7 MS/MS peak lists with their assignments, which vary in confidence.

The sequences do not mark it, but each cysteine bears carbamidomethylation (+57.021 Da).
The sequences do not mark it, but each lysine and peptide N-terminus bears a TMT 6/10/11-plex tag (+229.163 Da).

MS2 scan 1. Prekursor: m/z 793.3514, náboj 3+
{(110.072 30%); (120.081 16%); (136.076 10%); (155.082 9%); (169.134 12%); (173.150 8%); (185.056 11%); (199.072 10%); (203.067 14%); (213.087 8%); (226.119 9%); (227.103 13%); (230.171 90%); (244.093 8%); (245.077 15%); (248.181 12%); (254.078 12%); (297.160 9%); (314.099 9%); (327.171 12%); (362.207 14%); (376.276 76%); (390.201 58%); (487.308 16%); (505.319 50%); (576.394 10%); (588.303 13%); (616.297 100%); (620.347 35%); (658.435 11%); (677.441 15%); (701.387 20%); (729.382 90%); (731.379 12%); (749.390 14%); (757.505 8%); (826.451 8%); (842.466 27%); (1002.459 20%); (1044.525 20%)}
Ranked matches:
* CPEILSDES[+79.9663]SSDEDEK (35%)
* CPEILSDESS[+79.9663]SDEDEK (30%)
* CPEILSDESSS[+79.9663]DEDEK (25%)
Observed mass: 2377.032 Da
Peaks accounted for, assuming the first: 376.276 y1, 505.319 y2, 620.347 y3, 749.390 y4, 390.201 b1, 616.297 b3, 729.382 b4, 842.466 b5, 1044.525 b7, 487.308 y2-H2O, 731.379 y4-H2O, 362.207 a1, 588.303 a3, 701.387 a4, 185.056 internal SD-H2O, 203.067 internal SD, 227.103 internal PE, 245.077 internal DE, 230.171 tag ion

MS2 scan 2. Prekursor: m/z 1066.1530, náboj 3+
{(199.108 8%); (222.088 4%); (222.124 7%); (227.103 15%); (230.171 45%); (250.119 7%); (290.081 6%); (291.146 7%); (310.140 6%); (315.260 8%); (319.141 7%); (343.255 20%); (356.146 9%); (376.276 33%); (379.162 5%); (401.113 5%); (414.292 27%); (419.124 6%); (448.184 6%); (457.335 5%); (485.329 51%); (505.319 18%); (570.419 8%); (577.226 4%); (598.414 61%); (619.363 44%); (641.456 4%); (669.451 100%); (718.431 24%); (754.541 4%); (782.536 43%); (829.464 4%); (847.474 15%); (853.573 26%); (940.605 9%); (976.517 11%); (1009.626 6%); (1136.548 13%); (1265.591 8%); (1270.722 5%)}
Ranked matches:
* LAALALASSENSS[+79.9663]T[+79.9663]PEECEEVNEK (30%)
* LAALALASSENS[+79.9663]ST[+79.9663]PEECEEVNEK (25%)
* LAALALASS[+79.9663]ENSST[+79.9663]PEECEEVNEK (15%)
* LAALALASSENS[+79.9663]S[+79.9663]TPEECEEVNEK (10%)
Observed mass: 3195.437 Da
Peaks accounted for, assuming the first: 376.276 y1, 505.319 y2, 619.363 y3, 718.431 y4, 847.474 y5, 976.517 y6, 1136.548 y7, 1265.591 y8, 343.255 b1, 414.292 b2, 485.329 b3, 598.414 b4, 669.451 b5, 782.536 b6, 853.573 b7, 940.605 b8, 1270.722 b11, 829.464 y5-H2O, 1009.626 b9-H2O, 315.260 a1, 457.335 a3, 570.419 a4, 641.456 a5, 754.541 a6, 199.108 internal PE-CO, 227.103 internal PE, 290.081 internal EC, 356.146 internal PEE, 401.113 internal EEC-H2O, 419.124 internal EEC, 230.171 tag ion

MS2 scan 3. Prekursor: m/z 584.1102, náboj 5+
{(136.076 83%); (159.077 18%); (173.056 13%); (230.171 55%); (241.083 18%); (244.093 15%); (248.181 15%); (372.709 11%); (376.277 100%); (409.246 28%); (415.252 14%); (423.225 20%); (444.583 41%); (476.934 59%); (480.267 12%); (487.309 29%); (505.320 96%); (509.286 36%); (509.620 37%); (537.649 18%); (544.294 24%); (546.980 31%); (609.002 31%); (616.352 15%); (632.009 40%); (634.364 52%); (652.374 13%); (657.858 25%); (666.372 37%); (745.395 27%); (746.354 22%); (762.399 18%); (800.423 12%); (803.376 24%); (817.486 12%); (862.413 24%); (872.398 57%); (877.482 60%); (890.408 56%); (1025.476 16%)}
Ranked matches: no confident match
Observed mass: 2915.515 Da

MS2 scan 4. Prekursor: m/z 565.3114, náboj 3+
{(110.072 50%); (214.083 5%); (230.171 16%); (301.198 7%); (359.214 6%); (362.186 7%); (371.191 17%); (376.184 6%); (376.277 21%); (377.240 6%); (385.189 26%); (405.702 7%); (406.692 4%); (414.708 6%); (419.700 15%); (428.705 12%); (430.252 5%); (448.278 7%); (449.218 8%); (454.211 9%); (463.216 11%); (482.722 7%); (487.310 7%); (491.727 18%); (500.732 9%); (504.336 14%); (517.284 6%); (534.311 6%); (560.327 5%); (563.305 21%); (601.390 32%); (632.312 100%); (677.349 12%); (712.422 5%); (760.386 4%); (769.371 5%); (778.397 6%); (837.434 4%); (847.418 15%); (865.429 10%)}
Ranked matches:
* FAN[+0.9840]NTSVEPQK (95%)
Observed mass: 1692.912 Da
Peaks accounted for: 376.277 y1, 504.336 y2, 601.390 y3, 301.198 y3 2+, 377.240 b1, 448.278 b2, 563.305 b3, 677.349 b4, 778.397 b5, 865.429 b6, 487.310 y2-NH3, 712.422 y4-H2O, 760.386 b5-H2O, 847.418 b6-H2O, 837.434 a6, 230.171 tag ion

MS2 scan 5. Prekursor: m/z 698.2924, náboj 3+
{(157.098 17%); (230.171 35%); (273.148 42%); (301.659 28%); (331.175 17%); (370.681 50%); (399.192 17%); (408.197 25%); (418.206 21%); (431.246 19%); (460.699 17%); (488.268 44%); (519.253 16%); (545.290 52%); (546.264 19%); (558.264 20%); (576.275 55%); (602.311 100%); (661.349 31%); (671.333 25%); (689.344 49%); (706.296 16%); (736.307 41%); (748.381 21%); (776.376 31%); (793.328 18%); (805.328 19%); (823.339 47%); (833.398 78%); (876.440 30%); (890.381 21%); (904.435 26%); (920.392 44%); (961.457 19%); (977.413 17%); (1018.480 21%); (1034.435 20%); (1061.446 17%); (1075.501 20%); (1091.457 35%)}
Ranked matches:
* SGGGGGSSGAGGGPSCGTSSS[+79.9663]R (55%)
* SGGGGGSSGAGGGPSCGTSS[+79.9663]SR (35%)
* SGGGGGSSGAGGGPSCGTS[+79.9663]SSR (5%)
Observed mass: 2091.855 Da
Peaks accounted for, assuming the first: 431.246 b3, 488.268 b4, 545.290 b5, 602.311 b6, 689.344 b7, 776.376 b8, 833.398 b9, 904.435 b10, 961.457 b11, 1018.480 b12, 1075.501 b13, 331.175 y3-H3PO4, 418.206 y4-H3PO4, 519.253 y5-H3PO4, 576.275 y6-H3PO4, 736.307 y7-H3PO4, 823.339 y8-H3PO4, 920.392 y9-H3PO4, 460.699 y9-H3PO4 2+, 977.413 y10-H3PO4, 1034.435 y11-H3PO4, 1091.457 y12-H3PO4, 671.333 b7-H2O, 661.349 a7, 748.381 a8, 876.440 a10, 230.171 tag ion

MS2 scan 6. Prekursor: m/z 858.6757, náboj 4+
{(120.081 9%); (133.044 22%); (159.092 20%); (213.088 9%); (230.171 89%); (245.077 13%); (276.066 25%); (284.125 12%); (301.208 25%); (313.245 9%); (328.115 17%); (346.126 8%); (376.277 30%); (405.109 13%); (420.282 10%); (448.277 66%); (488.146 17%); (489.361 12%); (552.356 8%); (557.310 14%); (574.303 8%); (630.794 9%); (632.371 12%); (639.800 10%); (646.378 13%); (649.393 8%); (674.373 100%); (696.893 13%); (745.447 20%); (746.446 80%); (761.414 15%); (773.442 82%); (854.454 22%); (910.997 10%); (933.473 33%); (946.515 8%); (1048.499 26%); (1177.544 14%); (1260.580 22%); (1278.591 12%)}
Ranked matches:
* AFPEVCN[+0.9840]ETMMALWEECKPCLK (90%)
Observed mass: 3430.674 Da
Peaks accounted for: 376.277 y1, 489.361 y2, 649.393 y3, 746.446 y4, 552.356 y5 2+, 632.371 y6 2+, 696.893 y7 2+, 761.414 y8 2+, 854.454 y9 2+, 910.997 y10 2+, 946.515 y11 2+, 301.208 b1, 448.277 b2, 674.373 b4, 773.442 b5, 933.473 b6, 1048.499 b7, 1177.544 b8, 1278.591 b9, 1260.580 b9-H2O, 420.282 a2, 646.378 a4, 745.447 a5, 245.077 internal N[+0.9840]E, 276.066 internal CN[+0.9840], 328.115 internal N[+0.9840]ET-H2O, 346.126 internal N[+0.9840]ET, 405.109 internal CN[+0.9840]E, 120.081 immonium F, 133.044 immonium C(cam), 159.092 immonium W, 230.171 tag ion

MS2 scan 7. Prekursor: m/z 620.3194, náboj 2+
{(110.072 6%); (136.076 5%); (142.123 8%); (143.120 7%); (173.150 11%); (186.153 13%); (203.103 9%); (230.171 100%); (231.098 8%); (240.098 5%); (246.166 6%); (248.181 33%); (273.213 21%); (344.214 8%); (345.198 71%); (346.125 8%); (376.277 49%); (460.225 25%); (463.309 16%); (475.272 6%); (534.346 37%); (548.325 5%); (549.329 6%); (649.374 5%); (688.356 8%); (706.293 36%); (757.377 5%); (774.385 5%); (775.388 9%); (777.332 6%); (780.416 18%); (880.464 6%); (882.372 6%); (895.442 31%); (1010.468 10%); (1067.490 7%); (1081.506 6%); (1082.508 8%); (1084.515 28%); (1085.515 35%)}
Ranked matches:
* N[+0.9840]DMN[+0.9840]ASK (99%)
Observed mass: 1238.624 Da
Peaks accounted for: 376.277 y1, 463.309 y2, 534.346 y3, 649.374 y4, 780.416 y5, 895.442 y6, 345.198 b1, 460.225 b2, 706.293 b4, 777.332 b5, 230.171 tag ion

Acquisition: Sampled organism(s): Mus musculus. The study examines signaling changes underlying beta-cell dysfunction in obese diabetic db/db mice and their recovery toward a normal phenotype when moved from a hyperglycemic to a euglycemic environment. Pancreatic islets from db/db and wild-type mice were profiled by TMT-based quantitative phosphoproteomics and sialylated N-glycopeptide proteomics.